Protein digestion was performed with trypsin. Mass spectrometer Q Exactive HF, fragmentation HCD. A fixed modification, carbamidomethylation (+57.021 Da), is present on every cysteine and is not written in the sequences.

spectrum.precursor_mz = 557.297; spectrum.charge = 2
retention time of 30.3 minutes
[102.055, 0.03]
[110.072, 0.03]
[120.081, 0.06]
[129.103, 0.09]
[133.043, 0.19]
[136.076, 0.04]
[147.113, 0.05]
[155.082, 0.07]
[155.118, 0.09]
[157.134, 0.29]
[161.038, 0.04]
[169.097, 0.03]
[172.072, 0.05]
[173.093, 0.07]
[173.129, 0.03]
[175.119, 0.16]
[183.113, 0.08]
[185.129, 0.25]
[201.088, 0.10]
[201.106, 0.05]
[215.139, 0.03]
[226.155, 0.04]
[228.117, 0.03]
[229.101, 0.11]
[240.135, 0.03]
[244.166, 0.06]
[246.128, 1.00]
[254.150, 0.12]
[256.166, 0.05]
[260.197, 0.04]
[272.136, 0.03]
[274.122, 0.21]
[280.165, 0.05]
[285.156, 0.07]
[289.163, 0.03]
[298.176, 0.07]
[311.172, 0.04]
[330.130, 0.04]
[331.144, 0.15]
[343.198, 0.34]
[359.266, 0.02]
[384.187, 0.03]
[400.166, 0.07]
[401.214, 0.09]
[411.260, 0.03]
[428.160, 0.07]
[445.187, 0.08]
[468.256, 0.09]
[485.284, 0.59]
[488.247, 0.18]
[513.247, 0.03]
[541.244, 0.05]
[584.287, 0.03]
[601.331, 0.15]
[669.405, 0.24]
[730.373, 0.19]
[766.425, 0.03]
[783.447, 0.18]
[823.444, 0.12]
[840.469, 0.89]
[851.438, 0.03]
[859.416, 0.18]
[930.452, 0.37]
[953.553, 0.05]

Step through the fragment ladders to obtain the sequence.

For the precursor at m/z 557.297 in charge state 2+, the neutral mass is 1112.579 Da.

We read the y series from the C-terminus, starting from water plus a proton (19.018):
y1 175.119: +156.101 = R
y2 289.163: +114.044 = N
y4 485.284: +196.121 = maybe P + V; order not shown
y6 669.405: +184.121 = maybe A + L/I; order not shown
y7 783.447: +114.042 = N
y8 840.469: +57.022 = G
y9 953.553: +113.084 = L/I
Gap from the last y ion to MH+: 160.03 = C(+57.02)

b ions in order from the N-terminus, measured from a proton (1.007):
b2 274.122: +273.115 = maybe C(+57.02) + L/I, or S + W; order not shown
b3 331.144: +57.022 = G
b4 445.187: +114.043 = N

These steps get as far as CLGN(184.121 Da)(196.121 Da)NR, leaving the gaps open. L is written for L/I.

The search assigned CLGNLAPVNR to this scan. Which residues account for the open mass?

The gap of 184.121 is LA, calculated 184.121.
The gap of 196.121 is PV, calculated 196.121.
Its calculated mass is 1112.576 Da, and the precursor gives 1112.579.

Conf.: 99%
Fragment matches: 133.043 a1, 157.134 internal LA-CO, 169.097 internal AP, 172.072 internal GN, 175.119 y1, 185.129 internal LA, 246.128 a2, 272.136 y2-NH3, 274.122 b2, 285.156 internal LGN, 289.163 y2, 311.172 internal PVN, 331.144 b3, 428.160 b4-NH3, 445.187 b4, 468.256 y4-NH3, 485.284 y4, 541.244 b5-NH3, 669.405 y6, 766.425 y7-NH3, 783.447 y7, 823.444 y8-NH3, 840.469 y8, 953.553 y9